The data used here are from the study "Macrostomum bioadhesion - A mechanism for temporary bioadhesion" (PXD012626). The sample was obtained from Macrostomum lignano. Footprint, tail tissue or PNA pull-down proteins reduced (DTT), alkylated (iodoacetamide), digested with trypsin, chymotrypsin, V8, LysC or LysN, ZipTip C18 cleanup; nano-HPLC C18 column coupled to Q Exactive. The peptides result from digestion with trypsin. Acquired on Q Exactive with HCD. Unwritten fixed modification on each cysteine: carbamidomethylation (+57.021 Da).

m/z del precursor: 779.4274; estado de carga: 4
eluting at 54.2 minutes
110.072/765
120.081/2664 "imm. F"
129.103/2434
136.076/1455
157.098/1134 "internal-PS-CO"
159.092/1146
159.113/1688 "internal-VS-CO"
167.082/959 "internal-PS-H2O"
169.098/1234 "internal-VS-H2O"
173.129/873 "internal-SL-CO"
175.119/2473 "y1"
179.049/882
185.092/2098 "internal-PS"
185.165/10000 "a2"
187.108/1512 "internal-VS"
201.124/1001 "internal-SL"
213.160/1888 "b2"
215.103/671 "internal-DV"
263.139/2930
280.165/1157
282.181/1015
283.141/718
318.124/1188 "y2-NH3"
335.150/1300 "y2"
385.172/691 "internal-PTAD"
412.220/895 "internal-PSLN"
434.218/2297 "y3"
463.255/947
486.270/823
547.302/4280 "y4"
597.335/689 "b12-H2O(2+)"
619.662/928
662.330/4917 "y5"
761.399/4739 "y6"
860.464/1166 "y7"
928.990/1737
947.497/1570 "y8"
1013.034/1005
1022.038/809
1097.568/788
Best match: VIPSLNGKLTGMAFRVPTADVSVVDLVCR (confidence 0.90)
Mods: only the fixed ones
Formula: C137H232N38O40S2
Calculated monoisotopic mass: 3113.6729 Da
Bond coverage: 9 of 28